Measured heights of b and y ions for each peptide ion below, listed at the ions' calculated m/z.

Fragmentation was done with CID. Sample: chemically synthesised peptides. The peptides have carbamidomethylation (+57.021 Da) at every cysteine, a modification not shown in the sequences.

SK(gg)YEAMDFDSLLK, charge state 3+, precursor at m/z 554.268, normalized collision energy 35
Masse 247.124, Int. 6 "b3(2+)"
Masse 260.197, Int. 7 "y2"
Masse 288.174, Int. 2 "y5(2+)"
Masse 311.645, Int. 3 "b4(2+)"
Masse 330.177, Int. 19 "b2"
Masse 347.164, Int. 11 "b5(2+)"
Masse 361.708, Int. 23 "y6(2+)"
Masse 373.281, Int. 4 "y3"
Masse 412.684, Int. 44 "b6(2+)"
Masse 419.221, Int. 34 "y7(2+)"
Masse 460.313, Int. 17 "y4"
Masse 470.197, Int. 71 "b7(2+)"
Masse 484.742, Int. 55 "y8(2+)"
Masse 493.241, Int. 10 "b3"
Masse 520.260, Int. 16 "y9(2+)"
Masse 543.732, Int. 18 "b8(2+)"
Masse 575.340, Int. 56 "y5"
Masse 584.781, Int. 4 "y10(2+)"
Masse 601.245, Int. 14 "b9(2+)"
Masse 622.283, Int. 13 "b4"
Masse 644.761, Int. 6 "b10(2+)"
Masse 666.313, Int. 35 "y11(2+)"
Masse 693.320, Int. 81 "b5"
Masse 701.303, Int. 15 "b11(2+)"
Masse 722.408, Int. 69 "y6"
Masse 757.845, Int. 22 "b12(2+)"
Masse 787.382, Int. 3 "y12(2+)"
Masse 824.361, Int. 26 "b6"
Masse 837.435, Int. 100 "y7"
Masse 939.388, Int. 12 "b7"
Masse 968.476, Int. 7 "y8"
Masse 1039.513, Int. 2 "y9"

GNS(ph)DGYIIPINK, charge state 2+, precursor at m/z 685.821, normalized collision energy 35
Masse 261.156, Int. 5 "y2"
Masse 339.070, Int. 1 "b3"
Masse 374.240, Int. 2 "y3"
Masse 430.766, Int. 2 "y7(2+)"
Masse 454.097, Int. 5 "b4"
Masse 459.276, Int. 1 "y8(2+)"
Masse 471.293, Int. 100 "y4"
Masse 511.118, Int. 2 "b5"
Masse 516.790, Int. 3 "y9(2+)"
Masse 584.377, Int. 28 "y5"
Masse 600.289, Int. 7 "y10(2+)"
Masse 657.310, Int. 35 "y11(2+)"
Masse 674.182, Int. 3 "b6"
Masse 697.461, Int. 10 "y6"
Masse 787.266, Int. 3 "b7"
Masse 860.524, Int. 3 "y7"
Masse 900.350, Int. 18 "b8"
Masse 917.545, Int. 4 "y8"
Masse 997.403, Int. 2 "b9"
Masse 1032.572, Int. 1 "y9"
Masse 1110.487, Int. 6 "b10"
Masse 1224.530, Int. 1 "b11"

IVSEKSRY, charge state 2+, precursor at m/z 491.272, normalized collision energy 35
Masse 182.081, Int. 2 "y1"
Masse 213.160, Int. 15 "b2"
Masse 277.158, Int. 2 "y4(2+)"
Masse 300.192, Int. 3 "b3"
Masse 338.182, Int. 2 "y2"
Masse 385.196, Int. 100 "y6(2+)"
Masse 400.735, Int. 12 "b7(2+)"
Masse 425.214, Int. 21 "y3"
Masse 429.234, Int. 3 "b4"
Masse 434.730, Int. 34 "y7(2+)"
Masse 553.309, Int. 16 "y4"
Masse 557.329, Int. 2 "b5"
Masse 682.352, Int. 7 "y5"
Masse 769.384, Int. 77 "y6"
Masse 868.452, Int. 3 "y7"

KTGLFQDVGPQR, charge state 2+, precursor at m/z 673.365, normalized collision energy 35
Masse 230.150, Int. 2 "b2"
Masse 400.255, Int. 12 "b4"
Masse 457.252, Int. 34 "y4"
Masse 473.741, Int. 1 "y8(2+)"
Masse 530.283, Int. 3 "y9(2+)"
Masse 547.324, Int. 6 "b5"
Masse 556.320, Int. 100 "y5"
Masse 558.793, Int. 6 "y10(2+)"
Masse 609.317, Int. 20 "y11(2+)"
Masse 790.409, Int. 51 "b7"
Masse 799.406, Int. 24 "y7"
Masse 889.478, Int. 11 "b8"
Masse 946.499, Int. 40 "b9"
Masse 1059.558, Int. 7 "y9"
Masse 1116.580, Int. 26 "y10"
Masse 1171.611, Int. 4 "b11"
Masse 1217.627, Int. 24 "y11"

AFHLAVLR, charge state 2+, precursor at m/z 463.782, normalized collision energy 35
Masse 175.119, Int. 6 "y1"
Masse 219.113, Int. 2 "b2"
Masse 288.203, Int. 4 "y2"
Masse 354.729, Int. 100 "y6(2+)"
Masse 356.172, Int. 28 "b3"
Masse 376.726, Int. 1 "b7(2+)"
Masse 387.271, Int. 8 "y3"
Masse 428.264, Int. 7 "y7(2+)"
Masse 458.309, Int. 32 "y4"
Masse 469.256, Int. 2 "b4"
Masse 540.293, Int. 5 "b5"
Masse 571.393, Int. 33 "y5"
Masse 639.361, Int. 3 "b6"
Masse 708.452, Int. 9 "y6"
Masse 752.445, Int. 3 "b7"

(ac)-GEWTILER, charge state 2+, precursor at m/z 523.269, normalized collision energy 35
Masse 175.119, Int. 20 "y1"
Masse 229.082, Int. 6 "b2"
Masse 304.162, Int. 56 "y2"
Masse 316.192, Int. 2 "y5(2+)"
Masse 409.232, Int. 32 "y6(2+)"
Masse 415.161, Int. 45 "b3"
Masse 417.246, Int. 100 "y3"
Masse 473.753, Int. 15 "y7(2+)"
Masse 516.209, Int. 34 "b4"
Masse 530.330, Int. 45 "y4"
Masse 629.293, Int. 50 "b5"
Masse 631.377, Int. 96 "y5"
Masse 742.377, Int. 61 "b6"
Masse 817.457, Int. 28 "y6"
Masse 871.420, Int. 29 "b7"

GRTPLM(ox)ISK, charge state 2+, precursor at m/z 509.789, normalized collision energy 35
Masse 234.145, Int. 80 "y2"
Masse 336.679, Int. 40 "b6(2+)"
Masse 347.229, Int. 40 "y3"
Masse 393.221, Int. 20 "b7(2+)"
Masse 436.737, Int. 60 "b8(2+)"
Masse 525.314, Int. 40 "b5"
Masse 672.350, Int. 80 "b6"
Masse 704.401, Int. 20 "y6"
Masse 785.434, Int. 100 "b7"
Masse 805.449, Int. 20 "y7"
Masse 872.466, Int. 80 "b8"

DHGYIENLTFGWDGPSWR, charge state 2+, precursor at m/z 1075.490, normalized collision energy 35
Masse 310.115, Int. 2 "b3"
Masse 361.198, Int. 2 "y2"
Masse 448.230, Int. 1 "y3"
Masse 473.178, Int. 12 "b4"
Masse 522.243, Int. 1 "b9(2+)"
Masse 545.283, Int. 9 "y4"
Masse 554.254, Int. 1 "y9(2+)"
Masse 586.262, Int. 16 "b5"
Masse 602.305, Int. 100 "y5"
Masse 604.778, Int. 3 "y10(2+)"
Masse 715.305, Int. 14 "b6"
Masse 717.331, Int. 26 "y6"
Masse 718.341, Int. 12 "y12(2+)"
Masse 774.841, Int. 3 "b13(2+)"
Masse 829.348, Int. 13 "b7"
Masse 851.878, Int. 3 "b15(2+)"
Masse 903.411, Int. 16 "y7"
Masse 920.936, Int. 3 "y15(2+)"
Masse 942.432, Int. 45 "b8"
Masse 949.447, Int. 7 "y16(2+)"
Masse 960.432, Int. 62 "y8"
Masse 988.434, Int. 2 "b17(2+)"
Masse 1017.977, Int. 18 "y17(2+)"
Masse 1043.479, Int. 35 "b9"
Masse 1107.501, Int. 38 "y9"
Masse 1190.548, Int. 24 "b10"
Masse 1208.548, Int. 56 "y10"
Masse 1247.569, Int. 10 "b11"
Masse 1321.632, Int. 20 "y11"
Masse 1433.648, Int. 21 "b12"
Masse 1435.675, Int. 27 "y12"
Masse 1548.675, Int. 54 "b13"
Masse 1564.718, Int. 34 "y13"
Masse 1605.697, Int. 6 "b14"
Masse 1677.802, Int. 18 "y14"
Masse 1702.750, Int. 1 "b15"
Masse 1840.865, Int. 4 "y15"
Masse 1897.887, Int. 16 "y16"
Masse 1975.861, Int. 2 "b17"

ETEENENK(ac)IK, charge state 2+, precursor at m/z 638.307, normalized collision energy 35
Masse 231.098, Int. 4 "b2"
Masse 260.197, Int. 33 "y2"
Masse 337.198, Int. 3 "y5(2+)"
Masse 360.140, Int. 4 "b3"
Masse 394.219, Int. 1 "y6(2+)"
Masse 430.302, Int. 31 "y3"
Masse 458.740, Int. 11 "y7(2+)"
Masse 489.183, Int. 7 "b4"
Masse 508.712, Int. 6 "b8(2+)"
Masse 523.262, Int. 25 "y8(2+)"
Masse 544.345, Int. 94 "y4"
Masse 565.254, Int. 5 "b9(2+)"
Masse 573.786, Int. 24 "y9(2+)"
Masse 603.226, Int. 18 "b5"
Masse 673.388, Int. 61 "y5"
Masse 732.268, Int. 11 "b6"
Masse 787.431, Int. 100 "y6"
Masse 846.311, Int. 9 "b7"
Masse 916.473, Int. 49 "y7"
Masse 1016.417, Int. 9 "b8"
Masse 1045.516, Int. 23 "y8"
Masse 1129.501, Int. 23 "b9"
Masse 1146.564, Int. 9 "y9"